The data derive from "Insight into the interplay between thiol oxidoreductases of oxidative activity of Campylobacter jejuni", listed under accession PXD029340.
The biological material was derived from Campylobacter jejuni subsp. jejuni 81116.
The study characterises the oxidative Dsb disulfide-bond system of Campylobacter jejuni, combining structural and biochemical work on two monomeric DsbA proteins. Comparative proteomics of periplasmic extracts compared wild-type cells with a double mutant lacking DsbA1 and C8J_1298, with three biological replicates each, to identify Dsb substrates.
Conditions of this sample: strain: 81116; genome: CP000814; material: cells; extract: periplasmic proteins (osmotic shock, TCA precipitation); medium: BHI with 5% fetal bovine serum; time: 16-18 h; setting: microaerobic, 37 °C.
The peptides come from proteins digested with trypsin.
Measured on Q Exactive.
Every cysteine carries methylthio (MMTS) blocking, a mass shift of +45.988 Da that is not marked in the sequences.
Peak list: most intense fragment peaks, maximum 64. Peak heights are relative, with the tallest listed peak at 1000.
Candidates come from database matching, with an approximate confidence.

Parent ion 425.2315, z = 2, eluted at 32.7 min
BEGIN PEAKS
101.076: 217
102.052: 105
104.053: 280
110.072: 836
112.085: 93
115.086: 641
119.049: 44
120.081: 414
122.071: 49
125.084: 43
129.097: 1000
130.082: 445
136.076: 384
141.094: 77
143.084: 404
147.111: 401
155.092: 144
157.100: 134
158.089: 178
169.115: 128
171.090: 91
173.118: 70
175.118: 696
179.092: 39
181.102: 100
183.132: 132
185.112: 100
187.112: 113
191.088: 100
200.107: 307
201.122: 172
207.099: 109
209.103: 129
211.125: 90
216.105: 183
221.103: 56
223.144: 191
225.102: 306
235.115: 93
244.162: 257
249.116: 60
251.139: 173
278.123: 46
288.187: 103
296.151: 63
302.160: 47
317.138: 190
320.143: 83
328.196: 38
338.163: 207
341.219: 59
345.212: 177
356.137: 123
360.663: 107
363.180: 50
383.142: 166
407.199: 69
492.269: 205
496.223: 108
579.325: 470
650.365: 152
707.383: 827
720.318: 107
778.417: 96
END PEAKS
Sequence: AAGASFVAR (confidence 95%)
Modifications: none | Molecular formula: C37H60N12O11 | Calculated mass: 848.4505 Da | Share of listed intensity explained: 32% | Bonds covered: 5 of 8 | Observed mass: 848.448 Da
Ions assigned: 112.085: R-17 immonium, 115.086: a2, 120.081: F immonium, 143.084: b2, 175.118: y1, 200.107: b3, 328.196: y3-17, 579.325: y5, 650.365: y6, 707.383: y7, 778.417: y8